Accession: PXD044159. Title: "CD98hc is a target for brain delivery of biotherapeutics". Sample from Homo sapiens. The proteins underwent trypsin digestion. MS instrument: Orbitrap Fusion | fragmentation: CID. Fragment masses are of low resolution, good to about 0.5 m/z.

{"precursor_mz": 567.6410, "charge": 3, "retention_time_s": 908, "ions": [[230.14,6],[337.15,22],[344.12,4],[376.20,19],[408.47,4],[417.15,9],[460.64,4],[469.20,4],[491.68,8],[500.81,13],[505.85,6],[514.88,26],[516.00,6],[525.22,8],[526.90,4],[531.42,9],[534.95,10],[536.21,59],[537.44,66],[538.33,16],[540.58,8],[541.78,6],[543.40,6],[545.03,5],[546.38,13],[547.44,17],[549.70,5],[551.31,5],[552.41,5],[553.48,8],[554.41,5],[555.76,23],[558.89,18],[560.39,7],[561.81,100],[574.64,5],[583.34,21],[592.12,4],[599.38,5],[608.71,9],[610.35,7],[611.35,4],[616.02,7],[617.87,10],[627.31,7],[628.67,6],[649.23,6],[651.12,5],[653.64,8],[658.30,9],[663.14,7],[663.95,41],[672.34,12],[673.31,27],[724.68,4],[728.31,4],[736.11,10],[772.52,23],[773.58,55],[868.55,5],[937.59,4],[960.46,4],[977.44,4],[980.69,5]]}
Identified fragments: prec-H2O+++ (561.81), y7++ (537.44), y2 (536.21), y3 (673.31), b8++ (514.88), y3++ (337.15), b9++ (583.34), y1 (376.20), y4++ (417.15), y10++ (658.30), b4-NH3 (610.35), b4 (627.31), b7 (868.55), y6 (977.44), y5++ (460.64)
Assignment: [+229.1629]-RGLAPGSC[+57.0215]HC[+57.0215]K[+229.1629]
Conf.: secure
Chemical formula: C65[13C]8H123N21[15N]2O19S2
Mass error: -0.3 ppm
Intensity explained: 45%
Backbone bonds with an ion: 8 of 10
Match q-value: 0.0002